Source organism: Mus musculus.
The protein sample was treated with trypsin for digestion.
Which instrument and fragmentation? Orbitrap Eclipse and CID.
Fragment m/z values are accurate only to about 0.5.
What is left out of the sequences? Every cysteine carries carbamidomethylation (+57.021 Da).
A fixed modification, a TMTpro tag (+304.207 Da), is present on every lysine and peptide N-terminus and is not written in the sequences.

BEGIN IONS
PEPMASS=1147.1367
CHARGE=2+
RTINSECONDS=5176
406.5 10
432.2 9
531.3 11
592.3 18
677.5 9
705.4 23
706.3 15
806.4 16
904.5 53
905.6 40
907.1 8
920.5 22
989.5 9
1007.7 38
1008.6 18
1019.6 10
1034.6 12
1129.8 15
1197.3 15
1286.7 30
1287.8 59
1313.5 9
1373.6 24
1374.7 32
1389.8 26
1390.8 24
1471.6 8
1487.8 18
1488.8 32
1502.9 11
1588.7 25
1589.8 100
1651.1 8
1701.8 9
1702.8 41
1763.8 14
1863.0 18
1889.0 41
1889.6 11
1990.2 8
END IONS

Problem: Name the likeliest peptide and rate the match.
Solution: TWITNSPVADLFIVWAR (very high)

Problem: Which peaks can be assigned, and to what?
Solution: y3 432.2, y4 531.3, b2 592.3, a3 677.5, b3 705.4, b4 806.4, y7 904.5, b5 920.5, b6-H2O 989.5, b6 1007.7, b6 iso1 1008.6, y8 1019.6, y11 1286.7, y12 1373.6, b10 1389.8, b10 iso1 1390.8, y13 1487.8, b11 1502.9, y14 1588.7, y15 1701.8